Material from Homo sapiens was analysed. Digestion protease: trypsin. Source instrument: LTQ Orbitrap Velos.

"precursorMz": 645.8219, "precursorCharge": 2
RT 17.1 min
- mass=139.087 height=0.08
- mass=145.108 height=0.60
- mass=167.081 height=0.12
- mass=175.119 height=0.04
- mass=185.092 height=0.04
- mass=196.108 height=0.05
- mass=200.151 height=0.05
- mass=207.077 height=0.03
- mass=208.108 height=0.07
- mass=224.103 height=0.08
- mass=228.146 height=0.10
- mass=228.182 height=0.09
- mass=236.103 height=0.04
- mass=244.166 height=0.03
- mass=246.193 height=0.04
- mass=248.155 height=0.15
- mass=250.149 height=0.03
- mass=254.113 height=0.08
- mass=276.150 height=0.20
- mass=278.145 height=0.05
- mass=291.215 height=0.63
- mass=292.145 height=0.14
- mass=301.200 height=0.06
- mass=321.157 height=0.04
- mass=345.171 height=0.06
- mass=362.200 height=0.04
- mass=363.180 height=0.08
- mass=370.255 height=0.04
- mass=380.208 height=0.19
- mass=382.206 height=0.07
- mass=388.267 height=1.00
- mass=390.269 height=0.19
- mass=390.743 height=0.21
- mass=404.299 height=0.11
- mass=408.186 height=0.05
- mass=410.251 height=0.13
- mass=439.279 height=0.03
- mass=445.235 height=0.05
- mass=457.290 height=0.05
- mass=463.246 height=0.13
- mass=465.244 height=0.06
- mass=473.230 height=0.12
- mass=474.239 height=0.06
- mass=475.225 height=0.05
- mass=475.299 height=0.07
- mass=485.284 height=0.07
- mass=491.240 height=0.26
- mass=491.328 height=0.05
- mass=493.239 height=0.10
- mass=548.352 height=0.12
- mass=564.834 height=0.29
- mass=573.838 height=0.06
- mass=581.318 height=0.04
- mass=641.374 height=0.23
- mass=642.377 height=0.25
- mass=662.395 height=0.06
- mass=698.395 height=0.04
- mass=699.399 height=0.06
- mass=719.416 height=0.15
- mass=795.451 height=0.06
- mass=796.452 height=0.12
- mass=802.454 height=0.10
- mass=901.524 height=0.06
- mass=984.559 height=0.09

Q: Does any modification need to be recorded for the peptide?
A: Yes, it bears an iTRAQ 4-plex tag on the N-terminus, oxidation on M1, phosphorylation on T3 and an iTRAQ 4-plex tag on K9.

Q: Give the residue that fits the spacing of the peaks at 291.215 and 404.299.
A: A difference of 113.084 is observed; it matches leucine or isoleucine (L/I), residue mass 113.084.

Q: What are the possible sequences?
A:
- [iTRAQ4plex]-M[Oxidation]VT[Phospho]GNGSLK[iTRAQ4plex] (0.99)

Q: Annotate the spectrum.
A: whole tag at 145.108; y1 at 291.215; b1 at 292.145; y2 at 404.299; y3 at 491.328; y4 at 548.352; y5 at 662.395; y6 at 719.416; y7-H3PO4 at 802.454; y8-H3PO4 at 901.524

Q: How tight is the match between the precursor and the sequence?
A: The computed m/z is 645.8220; the error is therefore -0.1 ppm.